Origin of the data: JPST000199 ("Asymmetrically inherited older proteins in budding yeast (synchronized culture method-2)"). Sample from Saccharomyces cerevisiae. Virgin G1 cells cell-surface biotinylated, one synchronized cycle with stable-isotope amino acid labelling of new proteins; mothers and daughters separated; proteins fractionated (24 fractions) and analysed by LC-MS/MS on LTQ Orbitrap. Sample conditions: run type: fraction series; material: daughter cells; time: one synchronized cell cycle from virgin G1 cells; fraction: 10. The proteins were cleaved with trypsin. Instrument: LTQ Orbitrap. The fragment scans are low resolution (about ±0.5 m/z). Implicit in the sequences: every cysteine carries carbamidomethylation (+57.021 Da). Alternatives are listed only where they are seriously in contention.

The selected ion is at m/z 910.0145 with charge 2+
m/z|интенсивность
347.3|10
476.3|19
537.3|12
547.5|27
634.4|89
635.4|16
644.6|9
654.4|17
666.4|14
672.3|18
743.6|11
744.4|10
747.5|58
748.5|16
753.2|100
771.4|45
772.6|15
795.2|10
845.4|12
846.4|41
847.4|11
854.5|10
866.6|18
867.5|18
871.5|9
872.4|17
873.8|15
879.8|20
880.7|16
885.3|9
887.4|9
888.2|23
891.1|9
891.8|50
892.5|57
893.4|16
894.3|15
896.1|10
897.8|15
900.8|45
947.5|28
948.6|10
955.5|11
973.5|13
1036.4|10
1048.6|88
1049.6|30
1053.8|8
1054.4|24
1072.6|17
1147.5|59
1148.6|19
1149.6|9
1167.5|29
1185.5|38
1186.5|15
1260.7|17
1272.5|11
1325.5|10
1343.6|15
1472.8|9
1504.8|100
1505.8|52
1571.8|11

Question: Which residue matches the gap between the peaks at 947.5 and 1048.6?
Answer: Gap 101.1: threonine (T), residue mass 101.0.

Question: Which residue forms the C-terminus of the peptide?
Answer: K (lysine).

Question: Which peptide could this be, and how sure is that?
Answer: SGGLPFLVTTVLSAEVTK
Confidence: secure
Other candidates: none

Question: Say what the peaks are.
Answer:
y3: 347.3
y4: 476.3
y5: 547.5
y6: 634.4
y7: 747.5
y8: 846.4
y9: 947.5
y10: 1048.6
y11: 1147.5
y12: 1260.7
y14: 1504.8
y17^2: 866.6
b7: 672.3
b8: 771.4
b9: 872.4
b10: 973.5
b11: 1072.6
b12: 1185.5
b13: 1272.5
b14: 1343.6
b15: 1472.8
b16: 1571.8
b7-H2O: 654.4
b9-H2O: 854.5
b10-H2O: 955.5
b11-H2O: 1054.4
b12-H2O: 1167.5
y14^2 or b8-H2O: 753.2
precursor-H2O^2: 900.8
y6 M+1: 635.4
y7 M+1: 748.5
b8 M+1: 772.6
y8 M+1: 847.4
y9 M+1: 948.6
y10 M+1: 1049.6
y11 M+1: 1148.6
b12 M+1: 1186.5
y14 M+1: 1505.8

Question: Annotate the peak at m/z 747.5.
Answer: m/z 747.5 is assigned as y7, that is, the last 7 residues (LSAEVTK), charge 1+.

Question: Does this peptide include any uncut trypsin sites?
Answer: No missed sites.